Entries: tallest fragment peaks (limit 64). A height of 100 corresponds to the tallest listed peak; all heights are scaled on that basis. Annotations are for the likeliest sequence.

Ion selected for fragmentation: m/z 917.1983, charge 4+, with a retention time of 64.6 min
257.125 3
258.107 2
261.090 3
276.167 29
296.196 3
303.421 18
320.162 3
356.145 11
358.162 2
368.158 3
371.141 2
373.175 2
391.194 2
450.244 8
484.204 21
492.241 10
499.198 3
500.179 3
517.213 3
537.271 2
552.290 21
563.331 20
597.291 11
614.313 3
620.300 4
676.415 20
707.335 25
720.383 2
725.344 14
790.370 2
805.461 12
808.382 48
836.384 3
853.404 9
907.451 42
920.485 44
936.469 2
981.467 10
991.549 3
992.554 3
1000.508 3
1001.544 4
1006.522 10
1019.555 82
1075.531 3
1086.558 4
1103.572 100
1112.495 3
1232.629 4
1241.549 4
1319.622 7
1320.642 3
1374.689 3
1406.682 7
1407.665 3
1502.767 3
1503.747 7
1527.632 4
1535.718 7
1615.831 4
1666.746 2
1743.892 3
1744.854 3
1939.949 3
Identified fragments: y2 (276.167), y3 (391.194), y4 (492.241), y5 (620.300), y6 (707.335), y7 (808.382), y8 (907.451), y9 (1006.522), y10 (1103.572), y10++ (552.290), y13 (1406.682), y14 (1535.718), y15 (1666.746), b4 (450.244), b5 (563.331), b6 (676.415), b7 (805.461), b8 (920.485), b9 (1019.555), b12 (1374.689), b13 (1502.767), b14 (1615.831), b15 (1743.892), b16++ (936.469), b17++ (1000.508), y7-H2O (790.370), b9-H2O (1001.544), int QQ (257.125), int EQ (258.107), int ME (261.090), int PVV (296.196), int PEE (356.145), int LED (358.162), int PEEQ (484.204), int PEEQL (597.291), int PEEQLQ (725.344)
Top hit: HAQLLLEDVPEEQLQQQMESSEPVVTSQTDTR - 99%
Calculated monoisotopic mass: 3664.7526 Da | Mass error: +3.1 ppm | Cleavages seen: 23 of 31 | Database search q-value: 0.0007 | Observed mass: 3664.764 Da | Order not fixed by the main ion series: H1-L4, P10-E12, S20-E22, T31-R32

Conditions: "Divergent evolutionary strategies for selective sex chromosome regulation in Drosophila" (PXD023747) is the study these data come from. The sample was obtained from Drosophila virilis. The study asks how the dosage compensation complex selects X-chromosome binding sites in Drosophila virilis compared with D. melanogaster. FLAG-tagged virilis MSL2 was affinity-purified and its interacting proteins identified by label-free mass spectrometry against FLAG-only control pull-downs, with 4 biological replicates each. Sample conditions: treatment: FLAG pull-down of MSL2vir-FLAG; extract: anti-FLAG affinity purification, on-bead tryptic digest. Proteins were proteolysed with trypsin. Fragmentation: HCD; instrument: Q Exactive HF.